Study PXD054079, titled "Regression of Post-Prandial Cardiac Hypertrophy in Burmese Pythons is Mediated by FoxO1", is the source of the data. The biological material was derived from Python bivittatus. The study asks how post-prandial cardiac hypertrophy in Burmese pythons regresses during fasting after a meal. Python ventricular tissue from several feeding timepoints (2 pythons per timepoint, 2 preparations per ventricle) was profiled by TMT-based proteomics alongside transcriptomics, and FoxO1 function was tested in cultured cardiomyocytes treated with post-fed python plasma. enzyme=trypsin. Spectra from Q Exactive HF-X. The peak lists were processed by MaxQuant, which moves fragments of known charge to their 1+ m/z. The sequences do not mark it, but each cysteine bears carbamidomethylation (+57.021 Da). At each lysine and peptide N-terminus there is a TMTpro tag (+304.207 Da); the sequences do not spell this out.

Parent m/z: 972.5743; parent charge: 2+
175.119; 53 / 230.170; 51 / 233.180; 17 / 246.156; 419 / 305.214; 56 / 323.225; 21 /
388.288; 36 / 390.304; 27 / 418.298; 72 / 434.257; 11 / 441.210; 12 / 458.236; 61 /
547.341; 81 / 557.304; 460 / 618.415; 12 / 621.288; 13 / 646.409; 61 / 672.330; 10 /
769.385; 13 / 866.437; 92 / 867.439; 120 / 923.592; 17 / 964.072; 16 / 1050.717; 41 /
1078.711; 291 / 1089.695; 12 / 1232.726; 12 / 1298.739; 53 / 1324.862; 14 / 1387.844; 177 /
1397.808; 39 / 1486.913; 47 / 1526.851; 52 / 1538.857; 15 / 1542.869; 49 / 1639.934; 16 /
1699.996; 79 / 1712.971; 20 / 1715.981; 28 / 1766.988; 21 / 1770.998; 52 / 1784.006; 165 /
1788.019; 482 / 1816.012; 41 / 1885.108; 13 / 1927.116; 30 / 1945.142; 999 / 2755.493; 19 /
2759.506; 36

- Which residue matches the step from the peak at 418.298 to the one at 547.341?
  A gap of 129.043 fits glutamate (E), residue mass 129.043.

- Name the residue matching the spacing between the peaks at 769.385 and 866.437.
  The gap comes to 97.052. The residue that fits is proline (P), residue mass 97.053.

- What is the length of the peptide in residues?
  Residue count: 12.

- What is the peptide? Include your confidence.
  LEVKPPDVPDAR, 99%

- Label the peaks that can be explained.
  y(1) = 175.119, y(2) = 246.156, tag ion = 305.214, a(1) = 390.304, b(1) = 418.298, y(4)-NH3 = 441.210, y(4) = 458.236, b(2) = 547.341, y(5) = 557.304, a(3) = 618.415, internal PPDVPD = 621.288, b(3) = 646.409, y(6) = 672.330, y(7) = 769.385, y(8) = 866.437, a(4) = 1050.717, b(4) = 1078.711, y(9) = 1298.739, b(7) = 1387.844, y(10) = 1397.808, b(8) = 1486.913, y(11) = 1526.851

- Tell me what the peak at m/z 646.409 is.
  The ion at m/z 646.409 is b(3), corresponding to the first 3 residues (LEV), charge 1+.